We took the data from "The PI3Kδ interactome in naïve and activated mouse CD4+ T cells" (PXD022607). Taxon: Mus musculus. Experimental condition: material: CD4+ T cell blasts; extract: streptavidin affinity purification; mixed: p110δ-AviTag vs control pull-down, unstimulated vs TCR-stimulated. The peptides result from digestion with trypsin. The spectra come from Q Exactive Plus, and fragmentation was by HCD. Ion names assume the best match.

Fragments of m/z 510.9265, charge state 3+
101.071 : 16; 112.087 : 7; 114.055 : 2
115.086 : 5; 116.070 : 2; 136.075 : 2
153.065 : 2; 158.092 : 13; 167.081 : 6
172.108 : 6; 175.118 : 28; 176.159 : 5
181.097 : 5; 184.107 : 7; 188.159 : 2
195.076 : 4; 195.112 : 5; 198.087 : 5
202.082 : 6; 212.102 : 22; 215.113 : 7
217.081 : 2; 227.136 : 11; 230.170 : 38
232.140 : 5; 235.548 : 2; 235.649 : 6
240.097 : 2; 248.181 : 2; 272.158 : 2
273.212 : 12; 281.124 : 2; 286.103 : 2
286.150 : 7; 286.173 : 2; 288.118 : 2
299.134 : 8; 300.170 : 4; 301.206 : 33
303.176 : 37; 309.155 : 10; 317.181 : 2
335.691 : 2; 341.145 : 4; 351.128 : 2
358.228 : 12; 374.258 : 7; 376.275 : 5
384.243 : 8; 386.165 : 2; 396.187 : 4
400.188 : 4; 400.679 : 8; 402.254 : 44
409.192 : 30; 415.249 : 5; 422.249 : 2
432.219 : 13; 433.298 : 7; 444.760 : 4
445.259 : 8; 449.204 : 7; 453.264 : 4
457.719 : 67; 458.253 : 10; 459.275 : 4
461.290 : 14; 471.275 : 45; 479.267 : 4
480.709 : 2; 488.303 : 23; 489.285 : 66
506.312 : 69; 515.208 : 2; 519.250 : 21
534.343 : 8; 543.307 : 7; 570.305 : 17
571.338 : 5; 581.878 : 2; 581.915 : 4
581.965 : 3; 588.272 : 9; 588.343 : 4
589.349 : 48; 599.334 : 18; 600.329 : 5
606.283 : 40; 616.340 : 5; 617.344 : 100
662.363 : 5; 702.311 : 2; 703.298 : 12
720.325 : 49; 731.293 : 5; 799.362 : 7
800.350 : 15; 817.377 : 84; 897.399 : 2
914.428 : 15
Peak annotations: 101.071 [Imm-Q], 112.087 [Imm-R-NH3], 158.092 [y1-NH3+], 175.118 [y1+], 184.107 [internal PN-CO], 195.112 [internal PP], 202.082 [internal NS], 212.102 [internal PN], 215.113 [y2-NH3+], 217.081 [internal SE], 230.170 [cleaved tag], 232.140 [y2+], 273.212 [a1+], 281.124 [internal PNS-H2O], 286.150 [y3-NH3+], 288.118 [internal SEA], 299.134 [internal PNS], 301.206 [b1+], 303.176 [y3+], 309.155 [internal PPN], 374.258 [a2+], 384.243 [b2-H2O+], 386.165 [internal PNSS], 396.187 [internal PPNS], 400.188 [y8-H2O++], 400.679 [y8-NH3++], 402.254 [b2+], 409.192 [y8++], 432.219 [y4+], 449.204 [y9-NH3++], 457.719 [y9++], 461.290 [a3+], 471.275 [b3-H2O+], 489.285 [b3+], 515.208 [internal PNSSE], 519.250 [y5+], 588.272 [y6-H2O+], 589.349 [a4+], 599.334 [b4-H2O+], 606.283 [y6+], 617.344 [b4+], 702.311 [y7-H2O+], 703.298 [y7-NH3+], 720.325 [y7+], 799.362 [y8-H2O+], 800.350 [y8-NH3+], 817.377 [y8+], 897.399 [y9-NH3+], 914.428 [y9+]
Proposed sequence: [+229.1629]-ATSQPPNSSEAGR (confidence 99%)
Modifications: a TMT 6/10/11-plex tag on the N-terminus
Elemental formula: C59[13C]4H104N19[15N]O24
Precursor error: -3.9 ppm
Backbone bonds with an ion: 12 of 12
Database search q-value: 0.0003
Order not shown by the fragments: none